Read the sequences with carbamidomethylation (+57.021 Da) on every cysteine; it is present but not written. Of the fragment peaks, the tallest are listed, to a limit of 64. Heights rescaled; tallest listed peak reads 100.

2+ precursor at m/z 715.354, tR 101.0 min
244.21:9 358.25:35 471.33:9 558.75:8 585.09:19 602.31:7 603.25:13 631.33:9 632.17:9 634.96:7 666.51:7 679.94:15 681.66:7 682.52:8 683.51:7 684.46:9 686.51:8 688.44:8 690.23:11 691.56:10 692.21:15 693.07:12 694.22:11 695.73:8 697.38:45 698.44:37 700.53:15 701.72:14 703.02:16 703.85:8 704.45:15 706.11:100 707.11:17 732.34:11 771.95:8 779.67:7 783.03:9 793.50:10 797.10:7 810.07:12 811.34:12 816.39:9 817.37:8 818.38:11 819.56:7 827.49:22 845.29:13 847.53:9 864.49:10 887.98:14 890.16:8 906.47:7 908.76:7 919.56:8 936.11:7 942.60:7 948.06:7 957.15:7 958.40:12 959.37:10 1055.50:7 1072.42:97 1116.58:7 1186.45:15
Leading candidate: [Acetyl]-TDVNMELNINPK [very strong]
Modified residues: acetylation on the N-terminus
Molecular formula: C60H100N16O22S
Monoisotopic mass: 1428.6919 Da
Backbone bonds with an ion: 6 of 11
Observed mass: 1428.693 Da
Identified fragments: y2 244.21, y3 or b3 358.25, y4 471.33, b5-H2O or y5 585.09, b5 603.25, y11-H2O++ 634.96, p-H2O++ 706.11, b6 732.34, y7 827.49, b7 845.29, y8 958.40, y9 or b9 1072.42, b10 1186.45

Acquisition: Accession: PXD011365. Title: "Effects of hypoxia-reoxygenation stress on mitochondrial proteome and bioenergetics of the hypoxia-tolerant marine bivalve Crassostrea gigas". Organism of origin: Magallana gigas. The sample: material: gill mitochondria; extract: phosphoprotein-enriched mitochondrial proteins. The peptides come from proteins digested with trypsin. These are CID spectra. Expect fragment mass errors of up to 0.5 m/z.